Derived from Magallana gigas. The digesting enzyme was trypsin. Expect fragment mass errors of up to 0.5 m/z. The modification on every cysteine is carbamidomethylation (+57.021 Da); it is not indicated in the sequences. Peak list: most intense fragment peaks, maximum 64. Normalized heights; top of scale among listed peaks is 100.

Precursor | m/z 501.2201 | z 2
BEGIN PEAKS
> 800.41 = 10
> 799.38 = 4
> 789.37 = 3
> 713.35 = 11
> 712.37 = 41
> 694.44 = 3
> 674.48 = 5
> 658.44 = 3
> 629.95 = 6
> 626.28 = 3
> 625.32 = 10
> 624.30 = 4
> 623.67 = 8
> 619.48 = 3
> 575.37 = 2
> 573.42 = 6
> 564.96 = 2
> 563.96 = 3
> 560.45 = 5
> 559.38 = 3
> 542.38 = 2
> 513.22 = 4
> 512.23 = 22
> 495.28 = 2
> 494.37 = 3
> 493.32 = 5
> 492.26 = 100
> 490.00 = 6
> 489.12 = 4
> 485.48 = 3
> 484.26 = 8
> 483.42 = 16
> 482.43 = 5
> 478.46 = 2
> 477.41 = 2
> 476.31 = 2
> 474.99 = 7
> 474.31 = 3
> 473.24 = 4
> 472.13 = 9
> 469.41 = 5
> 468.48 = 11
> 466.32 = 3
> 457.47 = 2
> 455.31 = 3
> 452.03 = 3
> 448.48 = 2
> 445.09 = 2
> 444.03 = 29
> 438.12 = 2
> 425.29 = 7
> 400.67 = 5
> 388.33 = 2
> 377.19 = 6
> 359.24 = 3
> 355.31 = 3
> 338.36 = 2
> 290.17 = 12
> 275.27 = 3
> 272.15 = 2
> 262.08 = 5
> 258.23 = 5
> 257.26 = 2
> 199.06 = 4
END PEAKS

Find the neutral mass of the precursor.
The m/z less the proton mass (1.00728), all multiplied by 2, is 1000.426 Da.

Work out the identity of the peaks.
y3+ +SYR at 425.29; y4+ +S at 512.23; y5+ +L at 625.32; y6+ +S at 712.37; b2+ +CE at 290.17; b3+ +S at 377.19; y6-H2O+ at 694.44; b2-H2O+ at 272.15; b3-H2O+ at 359.24; b4-H2O+ at 472.13; a2+ at 262.08; precursor-H2O++ at 492.26; b4-H2O+ 13C at 473.24; y4+ 13C at 513.22; y5+ 13C at 626.28; y6+ 13C at 713.35

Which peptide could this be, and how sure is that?
CESLSSYR (near certain, 99%)

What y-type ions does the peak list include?
y3, y4, y5 and y6.

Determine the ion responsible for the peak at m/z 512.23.
You are looking at y4+ at m/z 512.23, which corresponds to the last 4 residues (SSYR), charge 1+.

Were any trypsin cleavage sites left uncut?
None.